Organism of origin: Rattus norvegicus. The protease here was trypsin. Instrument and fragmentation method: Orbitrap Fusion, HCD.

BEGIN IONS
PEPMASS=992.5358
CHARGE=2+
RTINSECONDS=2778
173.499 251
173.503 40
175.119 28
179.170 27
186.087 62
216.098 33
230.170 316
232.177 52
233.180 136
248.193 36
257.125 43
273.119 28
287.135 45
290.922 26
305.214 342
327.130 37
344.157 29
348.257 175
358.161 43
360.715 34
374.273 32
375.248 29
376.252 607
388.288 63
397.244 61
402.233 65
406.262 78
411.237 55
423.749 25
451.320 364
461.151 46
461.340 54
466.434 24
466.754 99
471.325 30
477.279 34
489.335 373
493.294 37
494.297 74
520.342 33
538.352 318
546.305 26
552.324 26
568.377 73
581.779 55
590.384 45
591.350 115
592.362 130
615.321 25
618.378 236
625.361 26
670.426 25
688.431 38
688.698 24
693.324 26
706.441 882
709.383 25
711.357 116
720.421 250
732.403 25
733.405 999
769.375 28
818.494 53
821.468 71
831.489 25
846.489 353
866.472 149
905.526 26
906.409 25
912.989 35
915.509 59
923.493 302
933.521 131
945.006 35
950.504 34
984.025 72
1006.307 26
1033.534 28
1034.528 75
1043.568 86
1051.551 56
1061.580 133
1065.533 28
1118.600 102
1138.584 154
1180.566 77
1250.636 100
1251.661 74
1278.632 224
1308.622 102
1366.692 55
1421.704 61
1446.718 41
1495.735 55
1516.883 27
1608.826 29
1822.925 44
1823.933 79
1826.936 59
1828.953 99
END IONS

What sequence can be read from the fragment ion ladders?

The precursor ion (m/z 992.5358, charge 2+) has a neutral mass of 1983.057 Da.

y series, read from the C-terminus, beginning at water plus a proton (19.018):
y1 451.320: +432.302 = K(+304.21)
y2 538.352: +87.032 = S
y4 706.441: +168.089 = a gap, perhaps A + P
y5 866.472: +160.031 = C(+57.02)
y6 923.493: +57.021 = G
y7 1051.551: +128.058 = Q
y8 1138.584: +87.033 = S
y9 1251.661: +113.077 = L/I
y10 1366.692: +115.031 = D
y11 1495.735: +129.043 = E
y12 1608.826: +113.091 = L/I
Intact peptide (MH+) less the final y ion: 375.24 = A with the terminal +304.21

Stepping through the b ions from the N-terminus, beginning from a proton (1.007):
b1 376.252: +375.245 = A with the terminal +304.21
b2 489.335: +113.083 = L/I
b3 618.378: +129.043 = E
b4 733.405: +115.027 = D
b5 846.489: +113.084 = L/I
b6 933.521: +87.032 = S
b7 1061.580: +128.059 = Q
b8 1118.600: +57.020 = G
b9 1278.632: +160.032 = C(+57.02)
b11 1446.718: +168.086 = a gap, perhaps A + P
Mass difference, last b ion to MH+ minus H2O: 519.34 = a gap, perhaps K(+304.21) + S

What the steps support is [TMTpro]-ALEDLSQGC[Carbamidomethyl][168.086 Da]SK[TMTpro]; they leave the rest open. L is written for L/I.

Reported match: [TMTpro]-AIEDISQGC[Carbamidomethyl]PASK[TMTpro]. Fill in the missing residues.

PA accounts for the 168.086 gap (calc. 168.090).
The whole peptide comes to 1983.059 Da, against 1983.057 measured.

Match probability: 99%
Explained peaks: 186.09 int QG; 216.10 int SQ; 273.12 int SQG; 305.21 cleaved tag; 348.26 a1; 358.16 int IED; 376.25 b1; 451.32 y1; 461.34 a2; 471.33 b2-H2O; 489.34 b2; 520.34 y2-H2O; 538.35 y2; 590.38 a3; 592.36 y3-NH3; 618.38 b3; 688.43 y4-H2O; 706.44 y4; 733.41 b4; 818.49 a5; 846.49 b5; 866.47 y5; 905.53 a6; 915.51 b6-H2O; 923.49 y6; 933.52 b6; 984.03 precursor-NH3++; 1033.53 y7-H2O; 1034.53 y7-NH3; 1043.57 b7-H2O; 1051.55 y7; 1061.58 b7; 1118.60 b8; 1138.58 y8; 1250.64 a9; 1251.66 y9; 1278.63 b9; 1366.69 y10; 1446.72 b11; 1495.74 y11; 1608.83 y12